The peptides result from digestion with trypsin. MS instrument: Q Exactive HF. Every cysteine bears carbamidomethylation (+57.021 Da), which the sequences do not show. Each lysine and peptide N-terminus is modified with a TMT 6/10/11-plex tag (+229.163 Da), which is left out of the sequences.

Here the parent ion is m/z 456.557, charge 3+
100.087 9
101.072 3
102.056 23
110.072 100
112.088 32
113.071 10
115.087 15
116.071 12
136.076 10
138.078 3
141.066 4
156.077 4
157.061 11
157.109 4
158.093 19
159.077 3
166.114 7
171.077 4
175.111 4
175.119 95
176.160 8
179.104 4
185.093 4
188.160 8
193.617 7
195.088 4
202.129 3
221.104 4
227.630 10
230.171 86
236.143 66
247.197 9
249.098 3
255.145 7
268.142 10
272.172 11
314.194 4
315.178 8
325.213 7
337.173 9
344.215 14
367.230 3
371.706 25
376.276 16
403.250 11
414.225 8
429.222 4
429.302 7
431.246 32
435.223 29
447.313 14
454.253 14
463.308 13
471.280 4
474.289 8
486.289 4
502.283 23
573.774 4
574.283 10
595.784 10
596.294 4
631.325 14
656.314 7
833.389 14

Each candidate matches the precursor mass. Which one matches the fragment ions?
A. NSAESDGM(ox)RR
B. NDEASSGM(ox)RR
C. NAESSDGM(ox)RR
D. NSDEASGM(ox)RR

A. Ion matches (b and y): 8 for A, 5 for B, 6 for C and 6 for D.

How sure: 99%
Fragment matches:
102.056 imm E
112.088 imm R-NH3
157.109 y1-H2O
158.093 y1-NH3
166.114 y2++
175.119 y1
230.171 intact tag
236.143 y4-CH4SO++
268.142 y4++
314.194 y2-NH3
344.215 b1
403.250 a2
431.246 b2
435.223 precursor-CH4SO+++
471.280 y4-CH4SO
474.289 a3
502.283 b3
631.325 b4
833.389 b6